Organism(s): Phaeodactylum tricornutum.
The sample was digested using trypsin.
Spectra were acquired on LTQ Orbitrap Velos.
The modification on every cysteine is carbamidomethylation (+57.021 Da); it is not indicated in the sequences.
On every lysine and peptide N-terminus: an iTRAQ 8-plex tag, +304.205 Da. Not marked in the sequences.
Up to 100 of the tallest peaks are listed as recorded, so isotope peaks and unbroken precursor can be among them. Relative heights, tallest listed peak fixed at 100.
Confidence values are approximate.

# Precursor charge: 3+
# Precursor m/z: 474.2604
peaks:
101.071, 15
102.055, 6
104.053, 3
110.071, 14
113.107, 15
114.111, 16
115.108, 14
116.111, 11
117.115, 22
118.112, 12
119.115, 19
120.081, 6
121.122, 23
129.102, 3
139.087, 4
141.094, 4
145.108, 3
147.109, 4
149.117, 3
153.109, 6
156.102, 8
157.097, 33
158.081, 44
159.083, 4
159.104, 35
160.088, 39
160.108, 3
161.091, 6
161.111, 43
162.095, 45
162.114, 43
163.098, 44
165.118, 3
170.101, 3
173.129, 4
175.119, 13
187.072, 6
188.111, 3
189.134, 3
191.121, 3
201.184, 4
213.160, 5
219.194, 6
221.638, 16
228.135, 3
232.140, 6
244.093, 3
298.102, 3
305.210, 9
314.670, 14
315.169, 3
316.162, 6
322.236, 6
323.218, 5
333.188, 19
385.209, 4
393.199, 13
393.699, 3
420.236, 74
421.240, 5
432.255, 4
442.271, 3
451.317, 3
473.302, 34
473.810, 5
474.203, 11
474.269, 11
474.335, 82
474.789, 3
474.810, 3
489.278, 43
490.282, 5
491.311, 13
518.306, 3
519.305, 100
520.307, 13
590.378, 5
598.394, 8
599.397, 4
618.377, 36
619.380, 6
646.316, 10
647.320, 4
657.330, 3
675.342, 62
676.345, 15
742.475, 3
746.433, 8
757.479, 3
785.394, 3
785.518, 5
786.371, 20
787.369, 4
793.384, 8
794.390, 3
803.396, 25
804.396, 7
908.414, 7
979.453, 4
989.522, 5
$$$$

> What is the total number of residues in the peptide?
11 residues in total.

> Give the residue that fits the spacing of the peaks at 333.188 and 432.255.
The spacing of 99.067 matches valine (V), whose residue mass is 99.068.

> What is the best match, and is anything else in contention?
{"DVVQGEGVTGR": 0.99}

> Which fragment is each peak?
101.071 is Q immonium | 102.055 is E immonium | 113.107 is reporter | 114.111 is reporter | 115.108 is reporter | 116.111 is reporter | 117.115 is reporter | 118.112 is reporter | 119.115 is reporter | 121.122 is reporter | 129.102 is int. GV-CO | 157.097 is int. GV | 175.119 is y1+ | 187.072 is int. GE | 228.135 is int. VQ | 232.140 is y2+ | 244.093 is int. GEG | 305.210 is cleaved tag | 315.169 is int. GVTG | 316.162 is y3-NH3+ | 333.188 is y3+ | 393.199 is y8-H2O++ | 393.699 is y8-H2O++ isotope | 420.236 is b1+ | 421.240 is b1+ isotope | 432.255 is y4+ | 489.278 is y5+ | 490.282 is y5+ isotope | 491.311 is a2+ | 519.305 is b2+ | 520.307 is b2+ isotope | 590.378 is a3+ | 618.377 is b3+ | 619.380 is b3+ isotope | 657.330 is y7-H2O+ | 675.342 is y7+ | 676.345 is y7+ isotope | 746.433 is b4+ | 785.394 is y8-H2O+ | 786.371 is y8-NH3+ | 787.369 is y8-NH3+ isotope | 803.396 is y8+ | 804.396 is y8+ isotope | 989.522 is b7+

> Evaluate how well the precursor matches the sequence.
Calculated m/z 474.2614 implies an error of -2.2 ppm.

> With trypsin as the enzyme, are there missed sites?
It has none.

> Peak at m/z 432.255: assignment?
At m/z 432.255: y4+, corresponding to the last 4 residues (VTGR), charge 1+.